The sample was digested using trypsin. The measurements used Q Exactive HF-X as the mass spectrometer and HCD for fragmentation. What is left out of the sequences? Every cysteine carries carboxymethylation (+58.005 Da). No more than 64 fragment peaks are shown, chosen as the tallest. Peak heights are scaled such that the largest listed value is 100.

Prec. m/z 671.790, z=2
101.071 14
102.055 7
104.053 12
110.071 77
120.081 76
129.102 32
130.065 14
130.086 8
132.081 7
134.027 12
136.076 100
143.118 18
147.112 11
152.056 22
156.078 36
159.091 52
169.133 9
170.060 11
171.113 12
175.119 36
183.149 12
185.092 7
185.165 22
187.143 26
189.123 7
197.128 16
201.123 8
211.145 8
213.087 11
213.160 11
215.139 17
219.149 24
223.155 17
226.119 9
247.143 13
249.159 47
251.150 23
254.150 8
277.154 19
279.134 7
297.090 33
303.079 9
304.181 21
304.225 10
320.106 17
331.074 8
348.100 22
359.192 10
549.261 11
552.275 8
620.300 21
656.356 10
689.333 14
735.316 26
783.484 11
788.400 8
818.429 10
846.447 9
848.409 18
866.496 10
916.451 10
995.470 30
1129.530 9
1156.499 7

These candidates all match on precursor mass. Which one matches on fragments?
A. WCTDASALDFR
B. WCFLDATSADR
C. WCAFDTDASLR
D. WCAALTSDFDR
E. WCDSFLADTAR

B. How many b and y ions does each candidate match? 4 for A, 8 for B, 4 for C, 4 for D and 4 for E.

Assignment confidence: 99%
Peak annotations: 120.081: immonium F, 159.091: immonium W, 175.119: y_1+, 995.470: y_9+, 735.316: y_7+, 348.100: b_2+, 620.300: y_6+, 848.409: y_8+, 320.106: a_2+, 549.261: y_5+, 1156.499: y_10+